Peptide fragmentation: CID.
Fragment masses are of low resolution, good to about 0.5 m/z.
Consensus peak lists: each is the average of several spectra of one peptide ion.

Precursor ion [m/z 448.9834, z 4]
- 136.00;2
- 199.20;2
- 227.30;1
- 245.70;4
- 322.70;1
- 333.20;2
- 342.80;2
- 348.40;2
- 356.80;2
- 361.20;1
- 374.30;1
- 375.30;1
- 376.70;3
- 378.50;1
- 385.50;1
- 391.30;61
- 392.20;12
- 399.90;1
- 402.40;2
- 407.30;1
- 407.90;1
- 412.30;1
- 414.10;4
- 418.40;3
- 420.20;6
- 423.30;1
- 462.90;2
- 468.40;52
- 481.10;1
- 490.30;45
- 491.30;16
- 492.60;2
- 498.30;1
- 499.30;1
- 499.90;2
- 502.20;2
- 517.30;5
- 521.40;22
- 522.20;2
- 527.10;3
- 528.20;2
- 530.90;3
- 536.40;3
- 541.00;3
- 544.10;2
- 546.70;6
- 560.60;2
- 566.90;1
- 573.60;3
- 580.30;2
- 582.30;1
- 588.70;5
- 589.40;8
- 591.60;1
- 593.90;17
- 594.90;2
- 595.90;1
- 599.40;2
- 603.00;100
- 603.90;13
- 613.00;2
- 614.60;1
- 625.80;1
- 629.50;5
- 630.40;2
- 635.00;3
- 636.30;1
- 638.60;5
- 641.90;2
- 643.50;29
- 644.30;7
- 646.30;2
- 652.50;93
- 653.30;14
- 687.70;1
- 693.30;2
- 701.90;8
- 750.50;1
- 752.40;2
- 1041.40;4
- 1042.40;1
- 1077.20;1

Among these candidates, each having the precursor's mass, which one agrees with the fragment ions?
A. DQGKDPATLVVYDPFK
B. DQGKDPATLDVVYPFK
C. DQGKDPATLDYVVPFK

C
Totals of matched b and y ions: 12 for A, 16 for B and 19 for C.

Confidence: near certain, 99%
Fragment annotation:
mz,ion
245.70,y4++
356.80,b7++
376.70,y6++
391.30,y3+
392.20,y3+ isotope
490.30,y4+
491.30,y4+ isotope
521.40,b10++
589.40,y5+
593.90,b11-H2O++
603.00,b11++
643.50,b12-H2O++
652.50,b12++
701.90,b13++
1041.40,b10+
1042.40,b10+ isotope